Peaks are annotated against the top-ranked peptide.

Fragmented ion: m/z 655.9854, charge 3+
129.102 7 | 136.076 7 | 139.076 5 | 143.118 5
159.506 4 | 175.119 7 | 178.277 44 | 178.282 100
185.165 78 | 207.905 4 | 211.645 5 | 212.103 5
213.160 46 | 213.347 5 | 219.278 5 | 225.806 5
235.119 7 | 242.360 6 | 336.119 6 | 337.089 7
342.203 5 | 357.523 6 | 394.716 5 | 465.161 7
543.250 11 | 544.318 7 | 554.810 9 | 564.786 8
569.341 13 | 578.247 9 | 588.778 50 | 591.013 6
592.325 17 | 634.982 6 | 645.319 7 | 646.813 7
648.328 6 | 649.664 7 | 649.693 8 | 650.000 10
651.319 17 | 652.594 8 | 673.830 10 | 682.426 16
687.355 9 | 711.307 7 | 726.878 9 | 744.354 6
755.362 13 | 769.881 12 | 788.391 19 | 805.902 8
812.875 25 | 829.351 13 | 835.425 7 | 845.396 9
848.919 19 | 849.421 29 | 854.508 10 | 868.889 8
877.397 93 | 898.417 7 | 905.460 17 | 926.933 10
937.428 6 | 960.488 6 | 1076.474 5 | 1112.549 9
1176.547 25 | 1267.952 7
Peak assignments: 877.397 = y15++, 185.165 = a2, 588.778 = y10++, 213.160 = b2, 812.875 = y14++, 1176.547 = y10, 755.362 = y13++, 829.351 = y7, 673.830 = y12++, 926.933 = y16++, 845.396 = y15-CH4SO++, 1112.549 = y10-CH4SO, 868.889 = y15-NH3++, 645.319 = y11++, 235.119 = internal-PH, 465.161 = internal-EDYG, 175.119 = y1, 136.076 = imm. Y, 336.119 = internal-DYG, 342.203 = b3
Sequence: IVEDYGIPHISTGDM(+15.99)FR, 0.99
Modified residues: oxidation on M15
Chemical formula: C87H132N22O28S
Precursor mass error: +2.1 ppm
From protein: Adenylate kinase (adk, P16304)
Residues: 20-36
Protein's organism: Bacillus subtilis
Measured neutral mass: 1964.934 Da

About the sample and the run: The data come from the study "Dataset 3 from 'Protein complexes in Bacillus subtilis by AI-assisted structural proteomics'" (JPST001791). Organism(s): Bacillus subtilis subsp. subtilis str. 168. Cells crosslinked in suspension with DSSO, lysed; soluble proteome fractionated by protein SEC into pools; tryptic digestion; crosslinked peptides enriched by SCX and separated by peptide SEC; Orbitrap Fusion Lumos or Q Exactive HF LC-MS/MS. Sample details: strain: 168; material: cells, soluble proteome; treatment: in-cell crosslinking with DSSO; extract: crosslinked peptides enriched by cation exchange and size exclusion chromatography. Peptides were produced with trypsin as the protease. Which instrument? Orbitrap Fusion Lumos.